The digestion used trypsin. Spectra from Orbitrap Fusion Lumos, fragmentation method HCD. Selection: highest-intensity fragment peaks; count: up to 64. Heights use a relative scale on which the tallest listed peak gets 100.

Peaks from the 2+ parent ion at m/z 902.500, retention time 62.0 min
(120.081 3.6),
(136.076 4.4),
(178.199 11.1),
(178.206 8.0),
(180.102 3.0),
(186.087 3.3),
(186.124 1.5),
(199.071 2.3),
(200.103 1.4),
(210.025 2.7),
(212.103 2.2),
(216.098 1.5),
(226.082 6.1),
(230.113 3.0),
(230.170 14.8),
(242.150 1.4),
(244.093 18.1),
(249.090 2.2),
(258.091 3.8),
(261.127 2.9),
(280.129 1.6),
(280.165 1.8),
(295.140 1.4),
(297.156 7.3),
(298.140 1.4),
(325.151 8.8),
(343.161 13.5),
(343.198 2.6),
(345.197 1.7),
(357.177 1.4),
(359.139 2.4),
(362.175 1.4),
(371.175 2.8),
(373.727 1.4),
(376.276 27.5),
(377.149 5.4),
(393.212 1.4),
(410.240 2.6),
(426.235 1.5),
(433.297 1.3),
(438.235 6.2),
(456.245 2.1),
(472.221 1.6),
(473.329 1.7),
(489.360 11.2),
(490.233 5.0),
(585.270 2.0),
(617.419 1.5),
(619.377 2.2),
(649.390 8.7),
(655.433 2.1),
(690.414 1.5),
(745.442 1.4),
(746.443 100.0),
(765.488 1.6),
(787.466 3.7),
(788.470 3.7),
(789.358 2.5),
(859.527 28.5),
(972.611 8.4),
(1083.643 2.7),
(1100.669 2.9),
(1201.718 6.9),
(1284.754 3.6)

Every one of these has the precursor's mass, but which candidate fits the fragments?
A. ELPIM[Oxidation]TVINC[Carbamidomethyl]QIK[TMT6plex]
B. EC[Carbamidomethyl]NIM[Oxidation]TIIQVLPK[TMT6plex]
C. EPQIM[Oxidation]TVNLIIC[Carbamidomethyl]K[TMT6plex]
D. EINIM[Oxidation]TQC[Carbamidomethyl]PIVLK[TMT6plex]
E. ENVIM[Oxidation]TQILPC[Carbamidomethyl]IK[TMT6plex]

Candidate E. Matches among the b and y ions: 3 for A, 2 for B, 2 for C, 3 for D and 11 for E.

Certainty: near certain
Peak annotations: int. TQ-H2O 212.10, a(2) 216.10, b(2)-H2O 226.08, int. TQ 230.11, cleaved tag 230.17, int. QI 242.15, b(2) 244.09, int. M[Oxidation]T 249.09, int. PC[Carbamidomethyl] 258.09, int. IM[Oxidation] 261.13, b(3)-H2O 325.15, b(3) 343.16, int. TQI 343.20, int. M[Oxidation]TQ-H2O 359.14, int. IM[Oxidation]T 362.18, int. LPC[Carbamidomethyl] 371.18, y(1) 376.28, int. M[Oxidation]TQ 377.15, b(4)-H2O 438.24, b(4) 456.25, y(2) 489.36, int. IM[Oxidation]TQ 490.23, b(5)-H2O 585.27, y(3) 649.39, y(4) 746.44, y(5) 859.53, y(6) 972.61, y(7)-NH3 1083.64, y(7) 1100.67, y(8) 1201.72, y(9)-CH4SO 1284.75